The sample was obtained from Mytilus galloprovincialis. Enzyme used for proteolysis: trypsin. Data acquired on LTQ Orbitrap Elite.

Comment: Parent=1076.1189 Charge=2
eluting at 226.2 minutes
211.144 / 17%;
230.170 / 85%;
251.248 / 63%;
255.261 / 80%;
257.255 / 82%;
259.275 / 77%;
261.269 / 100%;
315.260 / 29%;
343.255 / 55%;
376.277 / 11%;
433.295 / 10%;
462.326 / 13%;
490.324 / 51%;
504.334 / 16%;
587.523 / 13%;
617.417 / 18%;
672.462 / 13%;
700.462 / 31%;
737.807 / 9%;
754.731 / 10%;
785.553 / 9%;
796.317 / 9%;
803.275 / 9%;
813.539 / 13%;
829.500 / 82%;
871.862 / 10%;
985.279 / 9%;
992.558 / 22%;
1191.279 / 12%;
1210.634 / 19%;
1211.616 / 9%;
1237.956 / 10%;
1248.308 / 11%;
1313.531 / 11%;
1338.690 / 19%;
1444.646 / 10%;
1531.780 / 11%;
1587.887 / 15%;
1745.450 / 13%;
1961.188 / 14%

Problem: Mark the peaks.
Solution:
230.170 tag ion
315.260 a1
343.255 b1
376.277 y1
433.295 y2
462.326 a2
490.324 b2
504.334 y3
617.417 y4
672.462 a4
700.462 b4
785.553 a5
813.539 b5
829.500 y6
992.558 y7
1210.634 y9
1338.690 y10

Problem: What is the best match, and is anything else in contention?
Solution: (+229.16)-LFPLIQSMYPDLAGK(+229.16)
Match confidence: 99%